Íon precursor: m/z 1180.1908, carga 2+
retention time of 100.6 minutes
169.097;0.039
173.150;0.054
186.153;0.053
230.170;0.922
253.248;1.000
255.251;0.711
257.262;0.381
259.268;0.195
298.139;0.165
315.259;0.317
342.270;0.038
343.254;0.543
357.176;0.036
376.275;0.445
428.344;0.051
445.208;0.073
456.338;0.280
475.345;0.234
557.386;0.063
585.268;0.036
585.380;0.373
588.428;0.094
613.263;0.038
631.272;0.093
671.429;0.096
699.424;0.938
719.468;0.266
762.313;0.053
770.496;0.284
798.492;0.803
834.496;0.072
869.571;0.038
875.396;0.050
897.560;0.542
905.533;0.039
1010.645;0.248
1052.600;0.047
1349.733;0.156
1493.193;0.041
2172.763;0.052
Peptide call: (+229.16)-ILENVVLPAEFADMLVK(+229.16) (0.99)
Precursor mass error: +1.4 ppm
Share of listed intensity explained: 73%
Cleavages seen: 14 of 16
Source protein: Alpha-1,4 glucan phosphorylase (KIW84_011729, A0A9D5BFS4)
Residues: 502-518
Species: Pisum sativum
Precursor neutral mass: 2358.367 Da
Explained peaks: [(169.097, "int PA"), (230.170, "cleaved tag"), (298.139, "int PAE"), (315.259, "a1"), (343.254, "b1"), (357.176, "int LEN"), (376.275, "y1"), (428.344, "a2"), (445.208, "int PAEF"), (456.338, "b2"), (475.345, "y2"), (557.386, "a3"), (585.380, "b3"), (588.428, "y3"), (631.272, "int PAEFAD"), (671.429, "a4"), (699.424, "b4"), (719.468, "y4"), (770.496, "a5"), (798.492, "b5"), (834.496, "y5"), (869.571, "a6"), (897.560, "b6"), (905.533, "y6"), (1010.645, "b7"), (1052.600, "y7"), (1349.733, "y10")]

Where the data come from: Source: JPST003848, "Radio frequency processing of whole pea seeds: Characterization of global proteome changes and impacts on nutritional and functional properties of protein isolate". The biological material was derived from Lathyrus oleraceus subsp. oleraceus. Sample details: material: seed protein isolate. Enzyme: trypsin. What were the spectra measured on? Q Exactive.